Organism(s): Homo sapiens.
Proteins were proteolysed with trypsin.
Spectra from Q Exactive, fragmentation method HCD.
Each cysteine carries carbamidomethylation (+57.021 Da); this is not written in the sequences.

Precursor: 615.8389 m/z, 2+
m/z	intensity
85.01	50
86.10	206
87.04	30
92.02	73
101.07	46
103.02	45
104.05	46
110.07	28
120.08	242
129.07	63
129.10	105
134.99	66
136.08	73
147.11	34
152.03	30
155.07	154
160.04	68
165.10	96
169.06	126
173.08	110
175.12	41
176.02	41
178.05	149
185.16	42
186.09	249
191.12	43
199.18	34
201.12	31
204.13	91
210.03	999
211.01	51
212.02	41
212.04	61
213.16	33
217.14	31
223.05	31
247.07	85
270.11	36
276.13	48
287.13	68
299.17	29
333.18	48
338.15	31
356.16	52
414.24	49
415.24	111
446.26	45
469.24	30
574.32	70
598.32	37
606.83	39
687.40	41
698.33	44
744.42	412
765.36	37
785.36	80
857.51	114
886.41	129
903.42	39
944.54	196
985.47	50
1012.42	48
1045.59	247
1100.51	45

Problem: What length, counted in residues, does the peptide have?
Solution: The peptide has 12 residues.

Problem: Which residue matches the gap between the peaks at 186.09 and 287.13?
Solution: The gap comes to 101.04. The residue that fits is threonine (T), residue mass 101.05.

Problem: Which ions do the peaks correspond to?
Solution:
* 147.11 = y1 +K
* 204.13 = y2 +G
* 333.18 = y3 +E
* 446.26 = y4 +L
* 574.32 = y5 +Q
* 687.40 = y6 +I
* 744.42 = y7 +G
* 857.51 = y8 +I
* 944.54 = y9 +S
* 1045.59 = y10 +T
* 186.09 = b2 +GQ
* 287.13 = b3 +T
* 129.10 = y1-18
* 169.06 = b2-17
* 270.11 = b3-17
* 356.16 = b4-18
* 469.24 = b5-18
* 606.83 = parent-18(2+)
* 299.17 = int(GIQ)
* 86.10 = imm. L/I
* 101.07 = imm. Q

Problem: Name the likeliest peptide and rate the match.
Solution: GQTSIGIQLEGK
P(correct): 0.99
Likely interfering peptide: MDVTSCISYR, charge 2, m/z 616.28; its peaks: y1 175.12, b2 247.07, y5 698.33, y6 785.36, y7 886.41, y8 985.47, y9 1100.51